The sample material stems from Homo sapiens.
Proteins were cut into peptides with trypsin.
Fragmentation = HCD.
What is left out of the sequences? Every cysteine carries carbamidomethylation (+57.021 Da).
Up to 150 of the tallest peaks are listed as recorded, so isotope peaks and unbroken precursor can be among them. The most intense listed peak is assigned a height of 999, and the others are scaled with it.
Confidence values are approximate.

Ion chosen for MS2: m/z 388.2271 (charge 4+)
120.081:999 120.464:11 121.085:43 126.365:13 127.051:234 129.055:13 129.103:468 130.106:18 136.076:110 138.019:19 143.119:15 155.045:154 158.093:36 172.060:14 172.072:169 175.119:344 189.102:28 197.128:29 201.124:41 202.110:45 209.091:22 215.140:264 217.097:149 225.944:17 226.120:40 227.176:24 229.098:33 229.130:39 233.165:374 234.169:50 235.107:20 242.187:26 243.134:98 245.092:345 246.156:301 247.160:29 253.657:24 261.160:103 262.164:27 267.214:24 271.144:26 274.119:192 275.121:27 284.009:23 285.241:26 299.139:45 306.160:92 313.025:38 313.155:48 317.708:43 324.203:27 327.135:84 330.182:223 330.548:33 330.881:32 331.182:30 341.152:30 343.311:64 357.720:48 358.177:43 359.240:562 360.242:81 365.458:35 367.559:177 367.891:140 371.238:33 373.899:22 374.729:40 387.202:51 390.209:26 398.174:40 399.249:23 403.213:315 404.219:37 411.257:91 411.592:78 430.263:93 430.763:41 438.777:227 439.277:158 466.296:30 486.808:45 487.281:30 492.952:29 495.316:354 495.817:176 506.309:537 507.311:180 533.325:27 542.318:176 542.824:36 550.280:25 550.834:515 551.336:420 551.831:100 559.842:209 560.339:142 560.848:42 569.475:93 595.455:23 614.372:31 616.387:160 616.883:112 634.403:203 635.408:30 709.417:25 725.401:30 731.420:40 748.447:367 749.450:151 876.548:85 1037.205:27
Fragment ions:
175.119  y1 +R
246.156  y2 +A
359.240  y3 +L
506.309  y4 +F
253.657  y4 2+
634.403  y5 +K
317.708  y5 2+
748.447  y6 +N
374.729  y6 2+
876.548  y7 +K
438.777  y7 2+
495.316  y8 2+ +I
330.548  y8 3+
559.842  y9 2+ +E
616.387  y10 2+ +L
411.257  y10 3+
172.072  b2 +GN
158.093  y1-NH3
229.130  y2-NH3
731.420  y6-NH3
430.263  y7-NH3 2+
486.808  y8-NH3 2+
550.834  y9-H2O 2+
155.045  b2-NH3
215.140  LE-CO internal
233.165  FL-CO internal
242.187  IK internal
243.134  LE internal
261.160  FL internal
120.081  Imm-F
121.085  Imm-F iso1
234.169  FL-CO internal iso1
247.160  y2 iso1
262.164  FL internal iso1
330.881  y8 3+ iso1
360.242  y3 iso1
411.592  y10 3+ iso1
430.763  y7-NH3 2+ iso1
439.277  y7 2+ iso1
495.817  y8 2+ iso1
507.311  y4 iso1
551.336  y9-H2O 2+ iso1
560.339  y9 2+ iso1
616.883  y10 2+ iso1
635.408  y5 iso1
749.450  y6 iso1
Candidate peptides:
  GNFLEIKNKFLAR (confident, 99%)
Modifications: none | Molecular formula: C72H116N20O18 | Calculated mass: 1548.8776 Da | Intensity explained: 65% | Bond coverage: 11 of 12 | Protein: Chromodomain-helicase-DNA-binding protein 4 (CHD4, Q14839) | Residues: 1772-1784 | Stretches of unproven order: G1-N2